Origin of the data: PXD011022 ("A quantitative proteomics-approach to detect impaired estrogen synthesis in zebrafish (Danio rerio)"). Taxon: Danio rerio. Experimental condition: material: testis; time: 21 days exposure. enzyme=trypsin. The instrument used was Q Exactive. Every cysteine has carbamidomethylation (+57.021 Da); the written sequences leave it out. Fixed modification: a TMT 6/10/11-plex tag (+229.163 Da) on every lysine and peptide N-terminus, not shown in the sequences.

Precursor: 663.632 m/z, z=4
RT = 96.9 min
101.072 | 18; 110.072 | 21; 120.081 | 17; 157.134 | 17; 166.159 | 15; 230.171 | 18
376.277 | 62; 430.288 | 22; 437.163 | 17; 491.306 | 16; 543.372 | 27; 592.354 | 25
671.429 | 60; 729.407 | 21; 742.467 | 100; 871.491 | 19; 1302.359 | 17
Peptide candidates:
1) VTLQAIGAQEAALTAIAAHTDK [very likely]
Mods: only the fixed ones
Chemical formula: C111[13C]8H201N29[15N]2O36
Calculated mass: 2650.5060 Da
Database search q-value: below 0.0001
Protein's organism: Danio rerio
Order taken from the database: V1-T2, I6-I16
Matched peaks: b5 (742.467); y1 (376.277); b4 (671.429); b3 (543.372); y3 (592.354); b2 (430.288); y4 (729.407); immonium H (110.072); y6 (871.491); immonium Q (101.072); cleaved tag (230.171); y2 (491.306)